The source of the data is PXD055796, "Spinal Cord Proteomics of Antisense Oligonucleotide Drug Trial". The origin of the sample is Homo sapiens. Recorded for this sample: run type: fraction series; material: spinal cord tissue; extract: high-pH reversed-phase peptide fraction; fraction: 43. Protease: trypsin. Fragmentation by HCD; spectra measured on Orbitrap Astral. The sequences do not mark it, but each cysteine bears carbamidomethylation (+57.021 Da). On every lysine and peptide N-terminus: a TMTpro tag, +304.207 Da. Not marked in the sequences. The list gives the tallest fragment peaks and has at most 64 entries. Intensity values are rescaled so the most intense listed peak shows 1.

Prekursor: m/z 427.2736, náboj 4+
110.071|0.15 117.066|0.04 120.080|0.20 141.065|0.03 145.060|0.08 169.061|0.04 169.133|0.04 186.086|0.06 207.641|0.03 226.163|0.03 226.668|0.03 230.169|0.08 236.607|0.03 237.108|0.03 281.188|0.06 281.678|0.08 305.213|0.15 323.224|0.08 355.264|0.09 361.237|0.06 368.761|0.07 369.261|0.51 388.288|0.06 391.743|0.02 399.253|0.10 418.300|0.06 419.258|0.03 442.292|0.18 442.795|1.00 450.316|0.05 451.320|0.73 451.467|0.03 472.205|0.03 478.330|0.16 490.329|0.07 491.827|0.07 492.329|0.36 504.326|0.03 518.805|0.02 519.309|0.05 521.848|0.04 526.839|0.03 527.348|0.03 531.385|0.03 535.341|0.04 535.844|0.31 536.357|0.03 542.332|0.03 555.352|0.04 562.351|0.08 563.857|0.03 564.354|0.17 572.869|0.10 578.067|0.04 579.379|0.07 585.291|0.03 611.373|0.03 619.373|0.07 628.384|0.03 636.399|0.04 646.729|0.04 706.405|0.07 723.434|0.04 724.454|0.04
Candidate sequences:
1. KFVSGQK - 98%
Chemical formula: C60[13C]21H135N13[15N]6O19 | Error: -3.2 ppm | Bond coverage: 6 of 6 | Protein match: Cytochrome b-c1 complex subunit 2, mitochondrial (UQCRC2, P22695) | Position in protein: 430-436 | Observed mass: 1705.065 Da
Peaks accounted for:
451.32 y1 +K
226.16 y1^2
579.38 y2 +Q
636.40 y3 +G
723.43 y4 +S
369.26 b1^2 +K
442.80 b2^2 +F
492.33 b3^2 +V
535.84 b4^2 +S
564.35 b5^2 +G
628.38 b6^2 +Q
562.35 y2-17
281.68 y2-17^2
619.37 y3-17
706.41 y4-17
526.84 b4-18^2
555.35 b5-18^2
117.07 int SG-28
145.06 int SG
186.09 int GQ
120.08 Imm-F
305.21 cleaved tag